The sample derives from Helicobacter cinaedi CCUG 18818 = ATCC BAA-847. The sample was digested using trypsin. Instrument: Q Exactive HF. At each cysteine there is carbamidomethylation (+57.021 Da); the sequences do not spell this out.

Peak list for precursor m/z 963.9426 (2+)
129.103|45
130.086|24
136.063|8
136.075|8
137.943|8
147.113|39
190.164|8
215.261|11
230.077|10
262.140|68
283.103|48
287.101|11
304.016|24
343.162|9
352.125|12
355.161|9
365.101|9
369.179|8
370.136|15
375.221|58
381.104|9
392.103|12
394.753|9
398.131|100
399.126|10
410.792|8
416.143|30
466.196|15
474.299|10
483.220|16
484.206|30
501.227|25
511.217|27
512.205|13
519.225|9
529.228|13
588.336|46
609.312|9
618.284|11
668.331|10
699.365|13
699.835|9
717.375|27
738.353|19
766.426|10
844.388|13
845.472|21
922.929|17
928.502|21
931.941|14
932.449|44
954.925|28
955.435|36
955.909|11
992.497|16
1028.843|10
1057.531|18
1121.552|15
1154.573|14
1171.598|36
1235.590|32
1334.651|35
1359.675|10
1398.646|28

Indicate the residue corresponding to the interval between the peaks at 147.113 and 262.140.
It works out to 115.027, which fits aspartate (D) (residue mass 115.027).

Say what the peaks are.
y1-H2O (129.103) | y1-NH3 (130.086) | Imm-Y (136.075) | y1 (147.113) | ND internal (230.077) | y2 (262.140) | b3-H2O (283.103) | GND internal (287.101) | NDL internal (343.162) | y3 (375.221) | b4-H2O (398.131) | b4 (416.143) | y4 (474.299) | b5-H2O (511.217) | b5-NH3 (512.205) | NEM[Oxidation]K internal (519.225) | b5 (529.228) | y6 (588.336) | y7-H2O (699.365) | y12²⁺ (699.835) | y7 (717.375) | y8 (845.472) | parent-CH4SO²⁺ (931.941) | parent-H2O²⁺ (954.925) | parent-NH3²⁺ (955.435) | y9 (992.497) | y10 (1121.552) | y11-CH4SO (1171.598) | y11 (1235.590) | y12 (1398.646)

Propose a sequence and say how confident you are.
EGNDLYNEM[Oxidation]KEGGVLDK (0.99)

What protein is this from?
ATP synthase subunit beta (atpD, A0AAI8QH18), residues 188 to 204.

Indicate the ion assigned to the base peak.
For m/z 398.131, the assignment is b4-H2O: the first 4 residues (EGND), charge 1+ after loss of water.